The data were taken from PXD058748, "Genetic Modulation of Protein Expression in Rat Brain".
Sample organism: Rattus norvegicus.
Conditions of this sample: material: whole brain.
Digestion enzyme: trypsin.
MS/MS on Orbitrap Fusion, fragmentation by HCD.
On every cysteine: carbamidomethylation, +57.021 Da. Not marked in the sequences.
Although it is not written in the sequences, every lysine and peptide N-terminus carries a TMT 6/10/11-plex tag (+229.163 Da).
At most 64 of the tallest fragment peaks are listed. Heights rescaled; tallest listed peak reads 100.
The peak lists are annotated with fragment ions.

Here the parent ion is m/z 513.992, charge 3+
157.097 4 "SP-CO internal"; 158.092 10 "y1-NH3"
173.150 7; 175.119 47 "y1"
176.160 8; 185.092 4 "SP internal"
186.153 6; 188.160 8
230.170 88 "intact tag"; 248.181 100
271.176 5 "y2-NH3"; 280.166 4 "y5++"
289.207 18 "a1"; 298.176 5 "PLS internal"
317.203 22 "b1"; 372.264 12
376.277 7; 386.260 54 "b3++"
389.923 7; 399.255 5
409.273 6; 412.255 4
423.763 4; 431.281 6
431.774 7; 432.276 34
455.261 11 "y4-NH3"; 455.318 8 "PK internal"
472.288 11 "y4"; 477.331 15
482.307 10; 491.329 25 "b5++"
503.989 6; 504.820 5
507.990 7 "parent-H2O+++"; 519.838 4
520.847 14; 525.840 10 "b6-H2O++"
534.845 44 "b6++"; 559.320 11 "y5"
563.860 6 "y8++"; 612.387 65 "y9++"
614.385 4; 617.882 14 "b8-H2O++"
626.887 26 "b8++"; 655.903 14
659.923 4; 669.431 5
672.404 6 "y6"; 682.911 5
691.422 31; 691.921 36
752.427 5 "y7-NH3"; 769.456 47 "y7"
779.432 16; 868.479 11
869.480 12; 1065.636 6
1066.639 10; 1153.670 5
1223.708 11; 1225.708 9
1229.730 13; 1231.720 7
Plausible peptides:
  SPKPLSPSLR (very high)
PTMs: only the fixed ones; Chemical formula: C64[13C]8H124N16[15N]2O18; Intensity explained: 54%; Protein match: LIM domain and actin-binding protein 1 (Lima1, F1LR10); Protein positions: 603-612; Observed mass: 1538.954 Da; Order not fixed by the main ion series: P7-S8